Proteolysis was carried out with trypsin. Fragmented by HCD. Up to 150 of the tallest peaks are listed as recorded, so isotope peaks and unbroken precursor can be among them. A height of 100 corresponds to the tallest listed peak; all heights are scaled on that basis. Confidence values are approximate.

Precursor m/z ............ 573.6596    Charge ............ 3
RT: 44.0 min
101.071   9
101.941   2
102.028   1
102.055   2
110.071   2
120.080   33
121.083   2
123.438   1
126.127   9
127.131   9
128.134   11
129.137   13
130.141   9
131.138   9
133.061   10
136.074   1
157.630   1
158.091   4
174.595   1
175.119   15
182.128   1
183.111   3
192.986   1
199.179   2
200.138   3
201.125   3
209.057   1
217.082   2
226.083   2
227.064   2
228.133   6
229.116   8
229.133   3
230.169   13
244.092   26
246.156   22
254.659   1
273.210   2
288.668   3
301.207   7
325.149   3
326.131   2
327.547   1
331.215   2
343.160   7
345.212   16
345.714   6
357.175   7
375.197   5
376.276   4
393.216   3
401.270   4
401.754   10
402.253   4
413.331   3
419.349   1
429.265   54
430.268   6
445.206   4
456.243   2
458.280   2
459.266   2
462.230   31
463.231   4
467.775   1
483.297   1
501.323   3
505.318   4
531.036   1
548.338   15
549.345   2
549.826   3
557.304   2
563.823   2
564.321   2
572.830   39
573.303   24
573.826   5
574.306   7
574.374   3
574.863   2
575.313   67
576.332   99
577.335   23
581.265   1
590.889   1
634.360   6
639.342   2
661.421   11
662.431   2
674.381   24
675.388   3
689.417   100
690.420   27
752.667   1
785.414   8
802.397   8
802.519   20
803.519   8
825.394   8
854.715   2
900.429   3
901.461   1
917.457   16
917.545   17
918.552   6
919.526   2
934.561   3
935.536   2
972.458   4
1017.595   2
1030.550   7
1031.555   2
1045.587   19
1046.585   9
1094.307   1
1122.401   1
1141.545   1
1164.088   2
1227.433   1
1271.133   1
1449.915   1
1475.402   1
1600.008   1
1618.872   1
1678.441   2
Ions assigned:
175.119,y1
246.156,y2
375.197,y3
462.230,y4
575.313,y5
674.381,y6
1030.550,y9
301.207,b1
429.265,b2
576.332,b3
689.417,b4
1045.587,b7
158.091,y1-NH3
445.206,y4-NH3
557.304,y5-H2O
785.414,y7-NH3
273.210,a1
401.270,a2
548.338,a3
661.421,a4
1017.595,a7
183.111,internal LS-H2O
200.138,internal QV-CO
201.125,internal LS
217.082,internal SE
228.133,internal QV
229.116,internal ID
244.092,internal DQ
343.160,internal DQV
357.175,internal IDQ
456.243,internal IDQV
101.071,immonium Q
102.055,immonium E
120.080,immonium F
230.169,intact tag
126.127,reporter ion
127.131,reporter ion
128.134,reporter ion
129.137,reporter ion
130.141,reporter ion
131.138,reporter ion
121.083,immonium F isotope
430.268,b2 isotope
463.231,y4 isotope
549.345,a3 isotope
577.335,b3 isotope
675.388,y6 isotope
690.420,b4 isotope
1031.555,y9 isotope
1046.585,b7 isotope
Candidate: [+229.1629]-AQFLIDQVLSEAR (good, 90%)
Formula: C74[13C]4H128N19[15N]O23 | Mass error: +0.2 ppm | Explained intensity: 71% | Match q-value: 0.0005 | Stretches of unproven order: I5-Q7